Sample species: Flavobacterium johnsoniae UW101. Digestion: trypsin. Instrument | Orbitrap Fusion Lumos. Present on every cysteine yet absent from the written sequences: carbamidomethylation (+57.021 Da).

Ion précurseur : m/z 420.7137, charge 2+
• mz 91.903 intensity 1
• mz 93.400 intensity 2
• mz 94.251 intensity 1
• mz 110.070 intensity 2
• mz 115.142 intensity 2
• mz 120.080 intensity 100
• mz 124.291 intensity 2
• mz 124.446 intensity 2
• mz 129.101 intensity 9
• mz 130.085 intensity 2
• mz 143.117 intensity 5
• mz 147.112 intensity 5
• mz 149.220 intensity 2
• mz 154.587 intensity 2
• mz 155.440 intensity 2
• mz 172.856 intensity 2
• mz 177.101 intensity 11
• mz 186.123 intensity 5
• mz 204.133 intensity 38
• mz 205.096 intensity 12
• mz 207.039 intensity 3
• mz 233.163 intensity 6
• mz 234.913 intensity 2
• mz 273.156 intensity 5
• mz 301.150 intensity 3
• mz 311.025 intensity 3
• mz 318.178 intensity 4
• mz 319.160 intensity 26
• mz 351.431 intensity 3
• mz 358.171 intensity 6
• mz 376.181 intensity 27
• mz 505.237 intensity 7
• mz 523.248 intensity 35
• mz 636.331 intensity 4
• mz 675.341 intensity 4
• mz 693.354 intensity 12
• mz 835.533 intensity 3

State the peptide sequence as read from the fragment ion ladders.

In neutral form, the 2+ precursor at m/z 420.7137 has a mass of 839.413 Da.

y series, C-terminal end first, starting from the mass of water plus a proton (19.018):
y1 147.112: +128.094 = K
y2 204.133: +57.021 = G
y3 319.160: +115.027 = D
y4 376.181: +57.021 = G
y5 523.248: +147.067 = F
y6 636.331: +113.083 = L/I
y7 693.354: +57.023 = G
Subtracting the last y ion from MH+: 147.07 = F

The b series goes from the N-terminus, and its starting value is a proton (1.007):
b2 205.096: +204.089 = possibly F + G (order not shown)
b3 318.178: +113.082 = L/I

The matched peptide reads FGIFGDGK and has a calculated mass of 839.418 Da. The ladders do not distinguish L from I.

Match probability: 99%
Fragment annotation:
ion	m/z
y1	147.112
y2	204.133
y3	319.160
y4	376.181
y5	523.248
y6	636.331
y7	693.354
b2	205.096
b3	318.178
y1-H2O	129.101
y1-NH3	130.085
y2-H2O	186.123
y3-H2O	301.150
y4-H2O	358.171
y5-H2O	505.237
y7-H2O	675.341
a2	177.101
Imm-F	120.080